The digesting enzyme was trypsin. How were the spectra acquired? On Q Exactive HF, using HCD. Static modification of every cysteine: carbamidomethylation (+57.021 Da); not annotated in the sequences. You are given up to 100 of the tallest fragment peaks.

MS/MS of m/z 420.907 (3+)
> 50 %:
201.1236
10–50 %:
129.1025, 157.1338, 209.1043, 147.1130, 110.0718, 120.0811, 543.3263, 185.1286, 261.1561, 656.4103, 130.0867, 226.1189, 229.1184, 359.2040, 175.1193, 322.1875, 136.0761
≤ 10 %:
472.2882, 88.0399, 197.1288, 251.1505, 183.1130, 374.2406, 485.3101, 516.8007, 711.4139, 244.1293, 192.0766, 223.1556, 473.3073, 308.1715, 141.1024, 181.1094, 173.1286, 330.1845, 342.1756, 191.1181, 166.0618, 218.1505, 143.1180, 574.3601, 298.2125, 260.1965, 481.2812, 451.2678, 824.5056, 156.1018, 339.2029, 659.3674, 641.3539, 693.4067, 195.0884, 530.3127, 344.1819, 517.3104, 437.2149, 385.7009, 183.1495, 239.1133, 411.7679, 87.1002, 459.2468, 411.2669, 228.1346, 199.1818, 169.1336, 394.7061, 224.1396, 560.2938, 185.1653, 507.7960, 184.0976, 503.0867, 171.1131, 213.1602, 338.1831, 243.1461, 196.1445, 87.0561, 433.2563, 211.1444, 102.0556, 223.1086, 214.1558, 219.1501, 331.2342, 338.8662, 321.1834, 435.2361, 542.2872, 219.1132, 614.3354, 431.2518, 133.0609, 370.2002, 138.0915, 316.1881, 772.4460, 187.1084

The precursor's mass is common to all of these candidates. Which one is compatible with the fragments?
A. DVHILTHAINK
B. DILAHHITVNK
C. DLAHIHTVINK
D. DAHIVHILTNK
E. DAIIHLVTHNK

Answer: C

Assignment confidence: confident
Ion assignments: 87.0561 is immonium N, 88.0399 is a1, 110.0718 is immonium H, 129.1025 is y1-H2O, 130.0867 is y1-NH3, 147.1130 is y1, 201.1236 is a2, 219.1132 is b4(2+), 229.1184 is b2, 243.1461 is y2-H2O, 244.1293 is y2-NH3, 261.1561 is y2, 322.1875 is LAH internal, 338.1831 is HTV internal, 344.1819 is b6(2+), 374.2406 is y3, 385.7009 is b7-H2O(2+), 394.7061 is b7(2+), 435.2361 is b8-H2O(2+), 437.2149 is b4, 451.2678 is IHTV internal, 459.2468 is AHIH internal, 473.3073 is y4, 481.2812 is y8(2+), 507.7960 is y9-H2O(2+), 516.8007 is y9(2+), 574.3601 is y5, 693.4067 is y6-H2O, 711.4139 is y6, 824.5056 is y7